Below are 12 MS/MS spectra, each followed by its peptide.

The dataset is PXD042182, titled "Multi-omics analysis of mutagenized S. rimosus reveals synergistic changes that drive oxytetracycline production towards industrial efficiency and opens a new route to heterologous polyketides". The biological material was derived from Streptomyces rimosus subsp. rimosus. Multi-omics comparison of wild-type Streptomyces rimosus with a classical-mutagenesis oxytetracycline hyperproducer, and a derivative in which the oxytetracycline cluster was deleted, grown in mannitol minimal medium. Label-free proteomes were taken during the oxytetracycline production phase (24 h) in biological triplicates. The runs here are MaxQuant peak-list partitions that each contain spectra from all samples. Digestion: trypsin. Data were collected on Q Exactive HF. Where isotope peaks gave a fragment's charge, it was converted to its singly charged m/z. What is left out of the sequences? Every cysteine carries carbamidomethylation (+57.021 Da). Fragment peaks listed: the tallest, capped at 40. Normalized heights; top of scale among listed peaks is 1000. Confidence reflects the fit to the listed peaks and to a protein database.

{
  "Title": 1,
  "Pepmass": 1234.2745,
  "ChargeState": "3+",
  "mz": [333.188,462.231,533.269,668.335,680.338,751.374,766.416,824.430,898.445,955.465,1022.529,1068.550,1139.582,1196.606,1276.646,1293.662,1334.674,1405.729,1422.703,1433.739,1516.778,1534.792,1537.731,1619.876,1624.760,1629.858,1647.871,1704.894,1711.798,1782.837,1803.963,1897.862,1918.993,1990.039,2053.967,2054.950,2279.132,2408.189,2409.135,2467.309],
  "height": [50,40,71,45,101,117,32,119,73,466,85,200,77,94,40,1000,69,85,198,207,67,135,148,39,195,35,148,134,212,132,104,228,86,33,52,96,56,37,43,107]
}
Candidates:
#1 GPDGELVRPTPSQVTLGVDASSDEPGAIGFAFAEASR (0.99)
Chemical formula: C160H250N44O57
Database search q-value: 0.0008
Assignments: y3 at 333.188; y4 at 462.231; y5 at 533.269; y6 at 680.338; y7 at 751.374; y8 at 898.445; y9 at 955.465; y10 at 1068.550; y11 at 1139.582; y12 at 1196.606; y13 at 1293.662; y14 at 1422.703; y15 at 1537.731; y16 at 1624.760; y17 at 1711.798; y18 at 1782.837; y19 at 1897.862; y21 at 2053.967; b8 at 824.430; b10 at 1022.529; b13 at 1334.674; b14 at 1433.739; b15 at 1534.792; b16 at 1647.871; b17 at 1704.894; b18 at 1803.963; b19 at 1918.993; b20 at 1990.039; b23 at 2279.132; y13-NH3 at 1276.646; b15-H2O at 1516.778; b16-H2O at 1629.858; a16 at 1619.876

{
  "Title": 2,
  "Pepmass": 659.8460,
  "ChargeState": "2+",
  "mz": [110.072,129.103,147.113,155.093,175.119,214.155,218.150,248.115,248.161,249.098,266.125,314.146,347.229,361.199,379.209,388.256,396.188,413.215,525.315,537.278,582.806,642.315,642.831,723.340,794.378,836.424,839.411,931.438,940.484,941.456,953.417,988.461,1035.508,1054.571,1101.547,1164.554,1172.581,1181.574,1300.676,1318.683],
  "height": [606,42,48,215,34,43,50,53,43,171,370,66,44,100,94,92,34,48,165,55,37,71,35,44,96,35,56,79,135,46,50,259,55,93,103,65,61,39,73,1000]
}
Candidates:
#1 HQITAQDHGLAK (0.99)
Chemical formula: C56H91N19O18
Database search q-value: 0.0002
Assignments: y1 at 147.113; y2 at 218.150; y4 at 388.256; y5 at 525.315; y9 at 940.484; b2 at 266.125; b3 at 379.209; b7 at 794.378; b8 at 931.438; b9 at 988.461; b10 at 1101.547; b11 at 1172.581; y1-H2O at 129.103; y11-NH3++ at 582.806; b2-H2O at 248.115; b2-NH3 at 249.098; b3-H2O at 361.199; parent at 1318.683; Imm-H at 110.072

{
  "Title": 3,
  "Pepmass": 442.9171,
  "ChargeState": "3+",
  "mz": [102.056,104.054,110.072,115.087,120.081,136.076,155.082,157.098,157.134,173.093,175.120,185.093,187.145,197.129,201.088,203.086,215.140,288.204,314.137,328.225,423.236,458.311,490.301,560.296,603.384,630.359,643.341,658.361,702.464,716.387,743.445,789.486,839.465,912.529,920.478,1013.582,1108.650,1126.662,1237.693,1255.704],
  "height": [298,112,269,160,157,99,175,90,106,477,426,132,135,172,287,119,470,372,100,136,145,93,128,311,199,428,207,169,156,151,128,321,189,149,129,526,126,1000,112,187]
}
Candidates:
#1 AELTIRPEEIR (0.99)
Chemical formula: C57H99N17O19
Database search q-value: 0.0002
Assignments: y1 at 175.120; y2 at 288.204; y5 at 643.341; y7 at 912.529; y8 at 1013.582; y9 at 1126.662; y10 at 1255.704; b2 at 201.088; y9-H2O at 1108.650; y10-H2O at 1237.693; a2 at 173.093; LT-CO internal at 187.145; LT-H2O internal at 197.129; LT internal at 215.140; LTI internal at 328.225; Imm-E at 102.056

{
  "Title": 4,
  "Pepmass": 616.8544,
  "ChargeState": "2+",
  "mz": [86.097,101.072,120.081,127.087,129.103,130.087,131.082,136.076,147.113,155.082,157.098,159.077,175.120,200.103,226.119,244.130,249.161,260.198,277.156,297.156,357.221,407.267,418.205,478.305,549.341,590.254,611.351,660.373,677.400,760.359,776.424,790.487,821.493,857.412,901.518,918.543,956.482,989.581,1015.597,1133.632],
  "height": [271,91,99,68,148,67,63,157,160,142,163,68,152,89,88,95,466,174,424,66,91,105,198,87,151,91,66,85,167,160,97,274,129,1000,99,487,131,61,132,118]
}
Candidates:
#1 VGSAQLQAAFLK (0.99)
Chemical formula: C56H93N15O16
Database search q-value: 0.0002
Assignments: y1 at 147.113; y2 at 260.198; y3 at 407.267; y4 at 478.305; y5 at 549.341; y6 at 677.400; y7 at 790.487; y8 at 918.543; y9 at 989.581; y11 at 1133.632; b2 at 157.098; b3 at 244.130; y1-NH3 at 130.087; y6-NH3 at 660.373; y8-NH3 at 901.518; b3-H2O at 226.119; b4-H2O at 297.156; b10-NH3 at 956.482; a2 at 129.103; SA-CO internal at 131.082; SA internal at 159.077; AQ internal at 200.103; Imm-L/I at 86.097; Imm-Q at 101.072; Imm-F at 120.081

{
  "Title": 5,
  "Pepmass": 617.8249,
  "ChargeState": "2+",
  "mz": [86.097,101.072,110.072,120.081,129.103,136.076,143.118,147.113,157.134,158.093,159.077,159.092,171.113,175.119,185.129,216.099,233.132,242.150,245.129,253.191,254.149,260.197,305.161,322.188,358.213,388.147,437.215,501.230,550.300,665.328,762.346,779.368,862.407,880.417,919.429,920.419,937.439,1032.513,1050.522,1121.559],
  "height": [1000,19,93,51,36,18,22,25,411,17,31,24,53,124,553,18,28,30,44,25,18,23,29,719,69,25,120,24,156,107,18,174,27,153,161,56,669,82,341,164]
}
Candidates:
#1 IALGTNDIDFR (0.99)
Chemical formula: C54H87N15O18
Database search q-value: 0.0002
Assignments: y1 at 175.119; y2 at 322.188; y3 at 437.215; y4 at 550.300; y5 at 665.328; y6 at 779.368; y7 at 880.417; y8 at 937.439; y9 at 1050.522; y10 at 1121.559; b2 at 185.129; y1-NH3 at 158.093; y2-NH3 at 305.161; y6-NH3 at 762.346; y7-H2O at 862.407; y8-H2O at 919.429; y8-NH3 at 920.419; y9-H2O at 1032.513; a2 at 157.134; LG-CO internal at 143.118; GT internal at 159.077; LG internal at 171.113; TN internal at 216.099; ALG internal at 242.150; GTND internal at 388.147; Imm-L/I at 86.097; Imm-F at 120.081

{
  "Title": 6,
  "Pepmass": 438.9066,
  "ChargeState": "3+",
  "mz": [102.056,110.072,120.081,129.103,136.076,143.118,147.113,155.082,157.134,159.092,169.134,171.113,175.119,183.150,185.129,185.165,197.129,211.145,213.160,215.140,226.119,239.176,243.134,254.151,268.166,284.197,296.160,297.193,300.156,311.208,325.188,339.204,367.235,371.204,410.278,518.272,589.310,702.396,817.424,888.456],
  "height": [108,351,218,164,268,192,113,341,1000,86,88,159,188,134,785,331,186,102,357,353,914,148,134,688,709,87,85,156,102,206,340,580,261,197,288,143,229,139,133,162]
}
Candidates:
#1 ALELADLAFHSK (0.99)
Chemical formula: C60H95N15O18
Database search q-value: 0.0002
Assignments: y1 at 147.113; y3 at 371.204; y4 at 518.272; y5 at 589.310; y6 at 702.396; y7 at 817.424; y8 at 888.456; b2 at 185.129; y1-H2O at 129.103; b3-H2O at 296.160; a2 at 157.134; LAD internal at 300.156; Imm-E at 102.056; Imm-H at 110.072; Imm-F at 120.081

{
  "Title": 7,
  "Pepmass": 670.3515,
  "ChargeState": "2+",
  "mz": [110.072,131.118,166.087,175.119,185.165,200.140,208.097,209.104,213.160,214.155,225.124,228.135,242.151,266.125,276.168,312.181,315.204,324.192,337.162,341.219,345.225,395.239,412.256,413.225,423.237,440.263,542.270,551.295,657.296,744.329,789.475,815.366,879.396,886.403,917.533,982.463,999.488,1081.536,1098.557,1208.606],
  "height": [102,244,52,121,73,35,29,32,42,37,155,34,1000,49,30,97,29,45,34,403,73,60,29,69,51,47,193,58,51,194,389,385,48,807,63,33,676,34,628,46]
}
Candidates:
#1 LQVIAASDEHTR (0.99)
Chemical formula: C56H94N18O20
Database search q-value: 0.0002
Assignments: y1 at 175.119; y2 at 276.168; y3 at 413.225; y4 at 542.270; y5 at 657.296; y6 at 744.329; y7 at 815.366; y8 at 886.403; y9 at 999.488; y10 at 1098.557; b2 at 242.151; b3 at 341.219; y9-NH3 at 982.463; y10-NH3 at 1081.536; y11-H2O at 1208.606; b2-NH3 at 225.124; b3-NH3 at 324.192; a2 at 214.155; VI-CO internal at 185.165; QV-CO internal at 200.140; VI internal at 213.160; QV internal at 228.135; QVIA internal at 412.256; Imm-H at 110.072

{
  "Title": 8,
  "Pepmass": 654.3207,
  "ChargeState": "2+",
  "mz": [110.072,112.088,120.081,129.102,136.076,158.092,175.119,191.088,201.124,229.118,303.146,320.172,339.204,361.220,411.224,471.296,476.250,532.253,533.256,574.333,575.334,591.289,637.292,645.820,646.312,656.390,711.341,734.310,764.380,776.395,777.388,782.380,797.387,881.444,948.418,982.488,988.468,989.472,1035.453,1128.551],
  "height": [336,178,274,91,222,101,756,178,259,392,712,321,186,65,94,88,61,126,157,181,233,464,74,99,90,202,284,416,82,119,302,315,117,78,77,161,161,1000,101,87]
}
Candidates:
#1 YRPDSDVNSVR (0.99)
Chemical formula: C54H86N18O20
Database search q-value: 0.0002
Assignments: y1 at 175.119; y3 at 361.220; y5 at 574.333; y7 at 776.395; y9 at 988.468; b2 at 320.172; b4 at 532.253; b6 at 734.310; y1-NH3 at 158.092; b2-NH3 at 303.146; Imm-R-NH3 at 112.088; Imm-Y at 136.076

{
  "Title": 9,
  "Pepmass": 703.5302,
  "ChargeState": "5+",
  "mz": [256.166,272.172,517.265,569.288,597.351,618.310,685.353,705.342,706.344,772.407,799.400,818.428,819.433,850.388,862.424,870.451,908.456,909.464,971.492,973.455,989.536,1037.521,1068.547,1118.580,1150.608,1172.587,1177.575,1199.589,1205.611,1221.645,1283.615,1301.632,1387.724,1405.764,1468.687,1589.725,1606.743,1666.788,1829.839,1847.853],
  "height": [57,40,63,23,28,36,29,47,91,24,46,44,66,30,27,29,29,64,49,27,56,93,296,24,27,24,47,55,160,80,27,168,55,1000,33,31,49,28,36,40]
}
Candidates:
#1 TGTGPIGHHDPIGHDNPSGPTGPDMPTASDHATLR (0.90)
Chemical formula: C147H225N47O52S
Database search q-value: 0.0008
Assignments: y5 at 597.351; y7 at 799.400; y8 at 870.451; y9 at 971.492; y10 at 1068.547; y11 at 1199.589; y13++ at 706.344; y14 at 1468.687; y16 at 1666.788; y17++ at 862.424; b10 at 973.455; b16 at 1606.743; b19 at 1847.853; b16-NH3 at 1589.725; b19-H2O at 1829.839

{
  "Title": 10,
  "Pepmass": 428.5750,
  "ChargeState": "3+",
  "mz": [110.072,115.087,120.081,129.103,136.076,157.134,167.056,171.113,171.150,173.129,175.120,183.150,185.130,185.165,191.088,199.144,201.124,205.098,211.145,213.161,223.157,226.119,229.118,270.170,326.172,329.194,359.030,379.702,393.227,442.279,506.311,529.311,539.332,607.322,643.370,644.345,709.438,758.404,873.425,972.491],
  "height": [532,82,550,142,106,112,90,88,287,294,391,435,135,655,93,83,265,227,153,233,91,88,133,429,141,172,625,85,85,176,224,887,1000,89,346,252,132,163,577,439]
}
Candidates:
#1 VLVVDDHALFR (0.99)
Chemical formula: C59H94N16O16
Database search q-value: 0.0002
Assignments: y1 at 175.120; y4 at 506.311; y5 at 643.370; y6 at 758.404; y6++ at 379.702; y7 at 873.425; y8 at 972.491; b2 at 213.161; a2 at 185.165; Imm-H at 110.072; Imm-F at 120.081

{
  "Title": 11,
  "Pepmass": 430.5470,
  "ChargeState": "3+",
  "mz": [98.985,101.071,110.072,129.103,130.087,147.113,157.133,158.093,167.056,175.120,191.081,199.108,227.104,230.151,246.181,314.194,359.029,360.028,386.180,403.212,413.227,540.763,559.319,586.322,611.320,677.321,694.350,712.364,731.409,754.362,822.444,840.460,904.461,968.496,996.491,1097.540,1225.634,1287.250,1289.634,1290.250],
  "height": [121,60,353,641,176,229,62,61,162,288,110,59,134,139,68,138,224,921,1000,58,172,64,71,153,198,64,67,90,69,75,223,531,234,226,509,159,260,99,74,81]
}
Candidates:
#1 RNDPDRLEM[Oxidation]K (0.90)
Chemical formula: C51H88N18O19S
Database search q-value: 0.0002
Assignments: y1 at 147.113; y7 at 904.461; b3 at 386.180; b6 at 754.362; b8 at 996.491; y1-H2O at 129.103; y1-NH3 at 130.087; y2-CH4SO at 230.151; y7-CH4SO at 840.460; a8 at 968.496; parent at 1289.634; PDRLE internal at 611.320

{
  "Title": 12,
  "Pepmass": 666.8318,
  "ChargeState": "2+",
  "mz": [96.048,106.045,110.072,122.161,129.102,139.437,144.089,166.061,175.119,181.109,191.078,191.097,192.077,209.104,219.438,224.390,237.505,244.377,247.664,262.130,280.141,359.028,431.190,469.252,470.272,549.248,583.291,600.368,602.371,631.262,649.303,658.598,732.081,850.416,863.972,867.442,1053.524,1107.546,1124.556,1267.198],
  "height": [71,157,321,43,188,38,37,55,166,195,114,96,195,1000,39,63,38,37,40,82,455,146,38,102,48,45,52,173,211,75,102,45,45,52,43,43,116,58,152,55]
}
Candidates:
#1 AHAWNAVNHQGK (0.90)
Chemical formula: C58H85N21O16
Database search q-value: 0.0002
Assignments: y4 at 469.252; y5 at 583.291; y8 at 867.442; y9 at 1053.524; y10 at 1124.556; b2 at 209.104; b3 at 280.141; y1-H2O at 129.102; y8-NH3 at 850.416; y10-NH3 at 1107.546; b3-H2O at 262.130; a2 at 181.109; Imm-H at 110.072